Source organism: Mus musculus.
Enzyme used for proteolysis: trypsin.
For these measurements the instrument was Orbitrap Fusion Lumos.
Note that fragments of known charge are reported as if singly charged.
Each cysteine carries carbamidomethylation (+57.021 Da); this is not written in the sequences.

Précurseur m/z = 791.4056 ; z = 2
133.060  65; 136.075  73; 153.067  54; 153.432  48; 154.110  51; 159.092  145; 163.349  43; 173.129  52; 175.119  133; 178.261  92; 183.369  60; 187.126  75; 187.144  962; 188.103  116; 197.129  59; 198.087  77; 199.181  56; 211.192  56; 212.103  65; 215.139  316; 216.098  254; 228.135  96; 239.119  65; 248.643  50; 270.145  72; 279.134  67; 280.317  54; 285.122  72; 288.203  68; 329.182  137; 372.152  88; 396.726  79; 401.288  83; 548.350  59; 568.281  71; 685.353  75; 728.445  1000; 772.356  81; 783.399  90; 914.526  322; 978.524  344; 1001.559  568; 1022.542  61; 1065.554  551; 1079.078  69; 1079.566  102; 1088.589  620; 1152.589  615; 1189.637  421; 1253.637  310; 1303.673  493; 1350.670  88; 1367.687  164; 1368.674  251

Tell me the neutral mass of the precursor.
In daltons, 1580.797, from (m/z − 1.00728) × 2.

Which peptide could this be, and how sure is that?
TLNTSSWPM(ox)FLLR, very high

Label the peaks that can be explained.
159.092 -> imm. W, 175.119 -> y1, 187.144 -> a2, 188.103 -> int NT-28, 197.129 -> b2-18, 198.087 -> int NT-18, 215.139 -> b2, 216.098 -> int NT, 228.135 -> int LN, 288.203 -> y2, 329.182 -> b3, 396.726 -> y6^2, 401.288 -> y3, 568.281 -> y9-17^2, 728.445 -> y6-64, 772.356 -> b7-18, 914.526 -> y7-64, 978.524 -> y7, 1001.559 -> y8-64, 1065.554 -> y8, 1088.589 -> y9-64, 1152.589 -> y9, 1189.637 -> y10-64, 1253.637 -> y10, 1303.673 -> y11-64, 1367.687 -> y11

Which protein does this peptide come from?
Scm polycomb group protein like 2 (Scml2, B1AVB3), residues 112 to 124.

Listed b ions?
b2 and b3.